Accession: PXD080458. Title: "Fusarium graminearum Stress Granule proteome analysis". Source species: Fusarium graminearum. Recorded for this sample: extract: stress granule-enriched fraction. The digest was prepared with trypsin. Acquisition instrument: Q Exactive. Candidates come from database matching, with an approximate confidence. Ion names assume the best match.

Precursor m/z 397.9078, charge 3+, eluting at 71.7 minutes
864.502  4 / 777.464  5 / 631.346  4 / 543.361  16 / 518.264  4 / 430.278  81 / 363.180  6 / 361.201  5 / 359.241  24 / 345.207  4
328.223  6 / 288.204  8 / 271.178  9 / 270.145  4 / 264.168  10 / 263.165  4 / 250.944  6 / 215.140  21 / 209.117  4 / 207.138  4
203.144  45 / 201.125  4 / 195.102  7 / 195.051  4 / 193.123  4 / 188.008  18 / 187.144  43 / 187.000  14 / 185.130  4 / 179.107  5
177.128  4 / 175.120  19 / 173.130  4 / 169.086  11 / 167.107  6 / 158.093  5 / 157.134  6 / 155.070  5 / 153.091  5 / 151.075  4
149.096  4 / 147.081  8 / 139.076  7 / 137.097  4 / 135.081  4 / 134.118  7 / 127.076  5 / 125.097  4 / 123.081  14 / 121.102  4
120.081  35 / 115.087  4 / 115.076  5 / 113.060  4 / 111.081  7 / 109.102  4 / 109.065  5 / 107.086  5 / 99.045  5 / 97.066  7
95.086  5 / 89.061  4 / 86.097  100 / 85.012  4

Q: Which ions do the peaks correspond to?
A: y1 175.120; y2 288.204; y3 359.241; y4 430.278; y5 543.361; y7 777.464; y8 864.502; b2 215.140; b3 328.223; y1-NH3 158.093; y2-NH3 271.178; b6-H2O 631.346; a2 187.144; int. IA-CO 157.134; int. LS-CO 173.130; int. IA 185.130; int. LS 201.125; L/I immonium 86.097; F immonium 120.081

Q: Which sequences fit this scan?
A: TILSSFIAALR, 99%